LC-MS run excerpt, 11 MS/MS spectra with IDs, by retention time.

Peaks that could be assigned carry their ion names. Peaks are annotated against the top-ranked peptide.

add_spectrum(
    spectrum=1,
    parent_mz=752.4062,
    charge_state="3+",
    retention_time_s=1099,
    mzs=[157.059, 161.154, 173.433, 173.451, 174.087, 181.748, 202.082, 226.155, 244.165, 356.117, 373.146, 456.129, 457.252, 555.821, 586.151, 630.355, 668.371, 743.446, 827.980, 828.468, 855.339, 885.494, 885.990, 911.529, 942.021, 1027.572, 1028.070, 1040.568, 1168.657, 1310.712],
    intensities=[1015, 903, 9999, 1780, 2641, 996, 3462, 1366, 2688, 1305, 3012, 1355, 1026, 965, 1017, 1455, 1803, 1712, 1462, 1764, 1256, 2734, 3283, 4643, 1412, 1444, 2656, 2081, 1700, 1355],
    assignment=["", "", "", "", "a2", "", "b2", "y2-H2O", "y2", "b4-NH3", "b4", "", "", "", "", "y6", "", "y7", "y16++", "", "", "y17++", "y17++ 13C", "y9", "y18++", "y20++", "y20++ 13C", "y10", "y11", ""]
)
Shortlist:
#1 NSGNIDTVTGKKEPAISGNKPK (probable, 90%)
Precursor error: +2.2 ppm | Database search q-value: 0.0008

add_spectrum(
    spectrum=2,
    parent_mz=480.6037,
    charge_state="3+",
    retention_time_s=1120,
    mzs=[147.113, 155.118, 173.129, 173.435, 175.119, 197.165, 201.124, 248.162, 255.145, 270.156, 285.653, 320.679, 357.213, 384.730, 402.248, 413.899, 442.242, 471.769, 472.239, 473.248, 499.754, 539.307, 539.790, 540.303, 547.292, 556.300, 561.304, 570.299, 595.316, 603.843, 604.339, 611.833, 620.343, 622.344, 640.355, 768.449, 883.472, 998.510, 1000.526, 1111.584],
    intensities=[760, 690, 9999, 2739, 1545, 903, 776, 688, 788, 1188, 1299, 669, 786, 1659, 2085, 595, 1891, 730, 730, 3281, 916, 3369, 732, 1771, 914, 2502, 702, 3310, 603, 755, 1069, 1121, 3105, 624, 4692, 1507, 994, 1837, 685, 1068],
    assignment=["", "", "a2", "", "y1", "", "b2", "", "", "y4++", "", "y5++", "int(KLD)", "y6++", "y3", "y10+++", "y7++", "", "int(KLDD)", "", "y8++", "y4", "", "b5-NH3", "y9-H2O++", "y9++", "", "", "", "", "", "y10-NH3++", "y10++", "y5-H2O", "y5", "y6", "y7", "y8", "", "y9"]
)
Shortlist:
#1 SIKLDDKTHNLR (confident, 99%)
Precursor error: +0.0 ppm | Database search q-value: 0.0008

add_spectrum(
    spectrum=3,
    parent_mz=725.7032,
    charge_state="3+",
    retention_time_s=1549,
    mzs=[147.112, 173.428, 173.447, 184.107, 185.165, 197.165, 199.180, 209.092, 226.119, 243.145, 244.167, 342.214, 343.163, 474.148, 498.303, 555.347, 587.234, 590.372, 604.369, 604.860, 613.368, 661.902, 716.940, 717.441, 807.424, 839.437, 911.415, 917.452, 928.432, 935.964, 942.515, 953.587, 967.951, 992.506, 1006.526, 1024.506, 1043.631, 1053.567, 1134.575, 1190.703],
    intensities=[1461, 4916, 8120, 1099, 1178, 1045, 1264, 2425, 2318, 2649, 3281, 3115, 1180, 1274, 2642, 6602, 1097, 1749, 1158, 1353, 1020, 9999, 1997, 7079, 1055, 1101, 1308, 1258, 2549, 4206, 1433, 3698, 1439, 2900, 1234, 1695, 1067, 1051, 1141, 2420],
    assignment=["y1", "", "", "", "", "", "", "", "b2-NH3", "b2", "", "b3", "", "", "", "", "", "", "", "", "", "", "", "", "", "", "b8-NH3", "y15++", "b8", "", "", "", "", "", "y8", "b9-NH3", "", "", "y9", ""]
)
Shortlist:
#1 NKVLNDEDIQEDIQKM(ox)VK (probable, 90%)
Precursor error: -0.5 ppm | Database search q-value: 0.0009

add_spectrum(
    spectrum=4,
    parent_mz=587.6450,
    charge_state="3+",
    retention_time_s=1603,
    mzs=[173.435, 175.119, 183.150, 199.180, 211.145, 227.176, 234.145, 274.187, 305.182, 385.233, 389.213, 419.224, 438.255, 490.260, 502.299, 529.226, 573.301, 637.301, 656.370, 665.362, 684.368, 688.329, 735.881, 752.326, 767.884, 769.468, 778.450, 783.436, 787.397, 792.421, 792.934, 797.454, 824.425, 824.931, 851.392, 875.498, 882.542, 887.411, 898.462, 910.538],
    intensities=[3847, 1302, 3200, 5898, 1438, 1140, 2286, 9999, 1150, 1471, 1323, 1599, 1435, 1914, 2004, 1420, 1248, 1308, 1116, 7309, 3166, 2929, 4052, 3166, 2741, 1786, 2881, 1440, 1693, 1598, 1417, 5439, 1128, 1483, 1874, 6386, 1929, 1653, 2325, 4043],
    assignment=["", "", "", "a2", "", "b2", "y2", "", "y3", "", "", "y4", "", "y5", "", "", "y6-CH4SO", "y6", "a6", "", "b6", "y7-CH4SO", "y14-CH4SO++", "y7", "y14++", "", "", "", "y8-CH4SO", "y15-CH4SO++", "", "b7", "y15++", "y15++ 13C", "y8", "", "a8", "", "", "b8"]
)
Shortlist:
#1 LLGDRELLVDM(ox)ANASK (confident, 99%)
Precursor error: -0.4 ppm | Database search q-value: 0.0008
Probably mixed in: TKEPGSTGEPLYLDVR (3+), giving y1 175.119, y2 274.187, y3 389.213, y4 502.299, y5 665.362, y6 778.450, y7 875.498, b9 887.411

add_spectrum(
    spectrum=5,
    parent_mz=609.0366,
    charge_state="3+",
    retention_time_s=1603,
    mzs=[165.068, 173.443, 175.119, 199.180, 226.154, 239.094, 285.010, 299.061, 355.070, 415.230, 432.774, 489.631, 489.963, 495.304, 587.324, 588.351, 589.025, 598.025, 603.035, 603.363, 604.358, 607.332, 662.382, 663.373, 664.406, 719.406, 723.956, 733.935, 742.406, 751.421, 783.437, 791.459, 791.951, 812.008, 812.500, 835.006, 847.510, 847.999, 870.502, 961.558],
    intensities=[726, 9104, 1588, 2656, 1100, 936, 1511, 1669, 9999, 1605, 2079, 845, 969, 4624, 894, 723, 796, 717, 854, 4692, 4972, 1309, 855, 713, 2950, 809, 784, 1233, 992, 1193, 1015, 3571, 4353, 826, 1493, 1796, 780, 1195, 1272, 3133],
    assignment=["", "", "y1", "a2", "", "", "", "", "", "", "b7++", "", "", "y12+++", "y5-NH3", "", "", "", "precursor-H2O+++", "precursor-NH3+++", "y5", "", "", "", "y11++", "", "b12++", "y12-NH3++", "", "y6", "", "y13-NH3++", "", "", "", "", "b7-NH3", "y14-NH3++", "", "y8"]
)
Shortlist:
#1 LIDRPIRPLFPKGFR (probable, 90%)
Precursor error: -0.4 ppm | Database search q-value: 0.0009

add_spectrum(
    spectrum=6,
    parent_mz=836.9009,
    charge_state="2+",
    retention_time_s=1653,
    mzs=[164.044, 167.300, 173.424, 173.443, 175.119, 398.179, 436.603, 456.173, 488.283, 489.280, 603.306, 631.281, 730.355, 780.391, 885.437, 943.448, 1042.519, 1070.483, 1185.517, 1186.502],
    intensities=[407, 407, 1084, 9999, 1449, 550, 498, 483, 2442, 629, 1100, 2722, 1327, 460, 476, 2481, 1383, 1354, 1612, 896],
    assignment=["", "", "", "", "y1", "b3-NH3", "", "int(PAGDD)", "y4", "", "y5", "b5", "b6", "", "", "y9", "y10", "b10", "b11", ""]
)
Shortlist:
#1 (pyro)-QFRTDVPAGDDALER (probable, 90%)
Precursor error: +1.2 ppm | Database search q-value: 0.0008

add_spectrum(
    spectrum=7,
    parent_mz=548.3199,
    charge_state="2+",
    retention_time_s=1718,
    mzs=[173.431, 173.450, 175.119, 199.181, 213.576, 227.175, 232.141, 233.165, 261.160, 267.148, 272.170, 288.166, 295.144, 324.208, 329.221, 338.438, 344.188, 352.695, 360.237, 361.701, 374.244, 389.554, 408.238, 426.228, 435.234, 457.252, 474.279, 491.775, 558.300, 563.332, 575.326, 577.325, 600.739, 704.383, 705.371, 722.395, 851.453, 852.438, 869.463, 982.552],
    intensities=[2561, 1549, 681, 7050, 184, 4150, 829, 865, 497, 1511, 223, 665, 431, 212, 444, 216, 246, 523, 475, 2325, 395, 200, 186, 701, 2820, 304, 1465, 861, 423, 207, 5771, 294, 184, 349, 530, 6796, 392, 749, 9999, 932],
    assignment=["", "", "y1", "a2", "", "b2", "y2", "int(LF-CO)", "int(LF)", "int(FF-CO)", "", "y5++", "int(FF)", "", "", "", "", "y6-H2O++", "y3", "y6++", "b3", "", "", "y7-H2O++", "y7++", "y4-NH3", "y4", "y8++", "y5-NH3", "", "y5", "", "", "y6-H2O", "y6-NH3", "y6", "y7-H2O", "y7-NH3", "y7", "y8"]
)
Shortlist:
#1 LLFFTNKGR (confident, 99%)
Precursor error: +1.4 ppm | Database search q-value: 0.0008

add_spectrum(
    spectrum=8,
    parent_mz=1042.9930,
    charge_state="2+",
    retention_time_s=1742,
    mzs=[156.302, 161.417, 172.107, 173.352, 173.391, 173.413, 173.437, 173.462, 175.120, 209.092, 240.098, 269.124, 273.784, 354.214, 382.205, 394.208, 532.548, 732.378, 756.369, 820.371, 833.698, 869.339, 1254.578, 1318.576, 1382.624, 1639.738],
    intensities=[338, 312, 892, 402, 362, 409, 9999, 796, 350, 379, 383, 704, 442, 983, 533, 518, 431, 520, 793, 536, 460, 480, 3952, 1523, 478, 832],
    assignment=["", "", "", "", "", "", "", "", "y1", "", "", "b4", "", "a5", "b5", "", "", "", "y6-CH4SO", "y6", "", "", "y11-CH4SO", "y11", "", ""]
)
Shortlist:
#1 GGPGLGSIQPSQADYFM(ox)STR (probable, 90%)
Precursor error: +3.9 ppm | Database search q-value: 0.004

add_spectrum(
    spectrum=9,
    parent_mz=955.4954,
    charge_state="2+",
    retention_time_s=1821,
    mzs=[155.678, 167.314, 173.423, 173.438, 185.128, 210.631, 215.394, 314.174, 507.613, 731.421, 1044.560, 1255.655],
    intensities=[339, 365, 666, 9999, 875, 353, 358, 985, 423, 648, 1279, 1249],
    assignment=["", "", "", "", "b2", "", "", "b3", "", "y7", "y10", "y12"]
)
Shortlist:
#1 AIEINNPNPTDGVDILSK (probable, 90%)
Precursor error: -1.6 ppm | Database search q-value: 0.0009

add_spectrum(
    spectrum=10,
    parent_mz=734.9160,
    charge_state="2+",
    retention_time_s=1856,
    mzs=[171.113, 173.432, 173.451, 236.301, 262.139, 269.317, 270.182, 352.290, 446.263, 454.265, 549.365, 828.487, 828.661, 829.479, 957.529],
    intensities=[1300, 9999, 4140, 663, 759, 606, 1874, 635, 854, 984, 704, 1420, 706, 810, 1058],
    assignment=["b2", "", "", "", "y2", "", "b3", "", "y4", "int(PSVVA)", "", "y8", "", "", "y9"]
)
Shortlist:
#1 GIVLEEPSVVAIDK (probable, 90%)
Precursor error: -0.7 ppm | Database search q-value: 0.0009

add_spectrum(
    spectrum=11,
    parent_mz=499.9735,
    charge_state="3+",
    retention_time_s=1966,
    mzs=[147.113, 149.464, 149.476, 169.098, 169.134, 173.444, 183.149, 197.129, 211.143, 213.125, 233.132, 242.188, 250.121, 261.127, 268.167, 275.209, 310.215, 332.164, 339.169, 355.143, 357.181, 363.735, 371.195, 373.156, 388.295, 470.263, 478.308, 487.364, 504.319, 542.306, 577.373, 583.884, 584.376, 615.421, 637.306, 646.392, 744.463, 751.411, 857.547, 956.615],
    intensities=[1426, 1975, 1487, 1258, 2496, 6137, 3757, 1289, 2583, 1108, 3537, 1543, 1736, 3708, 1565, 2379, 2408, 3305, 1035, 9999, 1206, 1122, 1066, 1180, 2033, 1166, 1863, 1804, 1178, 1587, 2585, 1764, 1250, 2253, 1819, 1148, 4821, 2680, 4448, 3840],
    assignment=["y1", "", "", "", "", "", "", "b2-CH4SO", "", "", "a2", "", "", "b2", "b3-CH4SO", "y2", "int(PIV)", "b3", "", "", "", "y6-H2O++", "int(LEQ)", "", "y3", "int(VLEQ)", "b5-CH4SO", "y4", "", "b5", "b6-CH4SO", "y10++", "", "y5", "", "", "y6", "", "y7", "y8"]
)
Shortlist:
#1 M(ox)LAPIVLEQVLKK (confident, 99%)
Precursor error: -0.9 ppm | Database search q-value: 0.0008

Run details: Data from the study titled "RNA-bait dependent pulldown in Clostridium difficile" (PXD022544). The sample comes from Clostridioides difficile 630. The sample: strain: 630; material: cell lysate; extract: RNA-bait pull-down eluate (streptavidin beads). Digestion of the proteins employed trypsin. Fragmentation by HCD; spectra measured on Orbitrap Fusion.